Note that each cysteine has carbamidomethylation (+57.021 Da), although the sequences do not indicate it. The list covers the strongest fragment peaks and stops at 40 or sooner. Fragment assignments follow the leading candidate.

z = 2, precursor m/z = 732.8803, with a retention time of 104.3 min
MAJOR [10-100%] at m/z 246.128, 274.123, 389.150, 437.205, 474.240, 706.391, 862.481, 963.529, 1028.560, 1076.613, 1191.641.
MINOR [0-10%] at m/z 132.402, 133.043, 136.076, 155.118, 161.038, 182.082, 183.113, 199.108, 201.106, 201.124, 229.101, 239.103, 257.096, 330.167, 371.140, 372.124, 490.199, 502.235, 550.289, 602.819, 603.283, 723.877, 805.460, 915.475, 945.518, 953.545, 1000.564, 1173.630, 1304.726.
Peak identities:
| m/z | ion |
|---|---|
| 963.529 | y9 |
| 246.128 | a2 |
| 1191.641 | y11 |
| 389.150 | b3 |
| 862.481 | y8 |
| 1076.613 | y10 |
| 274.123 | b2 |
| 706.391 | y6 |
| 437.205 | y4 |
| 1028.560 | b9 |
| 474.240 | a4 |
| 915.475 | b8 |
| 805.460 | y7 |
| 133.043 | a1 |
| 1000.564 | a9 |
| 502.235 | b4 |
| 371.140 | b3-H2O |
| 550.289 | y5 |
| 1173.630 | y11-H2O |
| 723.877 | precursor-H2O²⁺ |
| 603.283 | b5 |
| 199.108 | int PT |
| 330.167 | int DIT |
| 182.082 | y1 |
| 239.103 | y2 |
| 945.518 | y9-H2O |
| 1304.726 | y12 |
| 136.076 | immonium Y |
What it could be:
- CIDITGVRLPTGY: 99%
Modifications: only the fixed ones | Formula: C64H105N17O20S | Calculated mass: 1463.7443 Da | Bonds covered: 11 of 12 | Measured neutral mass: 1463.746 Da | Termini: one end was not made by the enzyme

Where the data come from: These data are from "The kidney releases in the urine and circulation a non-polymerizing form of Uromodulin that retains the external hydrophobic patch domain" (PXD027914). The analysed material came from Homo sapiens. Experimental condition: method: Orbitrap Fusion Lumos, chymotrypsin digest, EThcD. The enzyme used for digestion was chymotrypsin. Spectra were acquired by HCD fragmentation.